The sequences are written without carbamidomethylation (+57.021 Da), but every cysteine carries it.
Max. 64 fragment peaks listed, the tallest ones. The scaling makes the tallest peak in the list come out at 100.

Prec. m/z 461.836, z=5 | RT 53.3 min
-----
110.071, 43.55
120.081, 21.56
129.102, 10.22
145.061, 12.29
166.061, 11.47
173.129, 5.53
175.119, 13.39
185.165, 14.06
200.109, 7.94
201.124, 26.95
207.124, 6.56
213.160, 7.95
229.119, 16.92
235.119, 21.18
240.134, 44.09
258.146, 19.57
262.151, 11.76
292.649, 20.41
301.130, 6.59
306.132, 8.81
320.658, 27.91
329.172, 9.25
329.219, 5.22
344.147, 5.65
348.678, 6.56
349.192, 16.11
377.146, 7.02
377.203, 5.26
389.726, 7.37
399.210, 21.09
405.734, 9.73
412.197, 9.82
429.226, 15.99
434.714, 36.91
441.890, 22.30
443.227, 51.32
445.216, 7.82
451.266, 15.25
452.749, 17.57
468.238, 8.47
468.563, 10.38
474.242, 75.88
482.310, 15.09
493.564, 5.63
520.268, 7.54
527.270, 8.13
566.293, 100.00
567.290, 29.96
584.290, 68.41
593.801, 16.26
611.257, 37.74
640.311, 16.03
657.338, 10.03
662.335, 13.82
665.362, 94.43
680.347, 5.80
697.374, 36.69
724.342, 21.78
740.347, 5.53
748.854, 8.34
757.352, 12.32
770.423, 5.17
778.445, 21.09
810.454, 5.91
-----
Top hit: KYHIDLDPHFNDILGQHSR
Reliability: 0.99
Mods: none
Measured neutral mass: 2304.144 Da
Residues the ladder does not order: K1-H3, I4-D5, N11-D12
Annotation:
- 110.071: Imm-H
- 120.081: Imm-F
- 175.119: y1
- 200.109: y3^2+
- 201.124: int ID-28
- 207.124: int PH-28
- 229.119: int ID
- 235.119: int PH
- 262.151: y2
- 292.649: y5^2+
- 301.130: int YH
- 320.658: b5-17^2+
- 329.172: b5^2+
- 344.147: int DLD
- 349.192: y6^2+
- 377.146: int FND
- 377.203: b6-17^2+
- 399.210: y3
- 405.734: y7^2+
- 412.197: b3-17
- 429.226: b3
- 434.714: b7-17^2+
- 441.890: y11^3+
- 443.227: b7^2+
- 474.242: y12^3+
- 520.268: y9^2+
- 527.270: y4
- 584.290: y5
- 593.801: y10^2+
- 611.257: int PHFND
- 640.311: b5-17
- 657.338: b5
- 662.335: y11^2+
- 680.347: y6-17
- 697.374: y6
- 724.342: int PHFNDI
- 770.423: b6
- 810.454: y7
Likely also present: GSLVDYLR, charge 2, m/z 461.75; its peaks: b2 145.061, b3 258.146, y3 451.266, y4 566.293, y5 665.362, y6 778.445

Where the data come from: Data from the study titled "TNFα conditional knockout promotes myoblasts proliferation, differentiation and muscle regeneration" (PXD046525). The sample material stems from Mus musculus. Experimental condition: material: primary myoblasts; genotype: floxed control (Tnf flox); time: 2 days differentiation; extract: nuclear protein fraction. Digestion protease: trypsin. The spectra come from Orbitrap Exploris 480, and fragmentation was by HCD.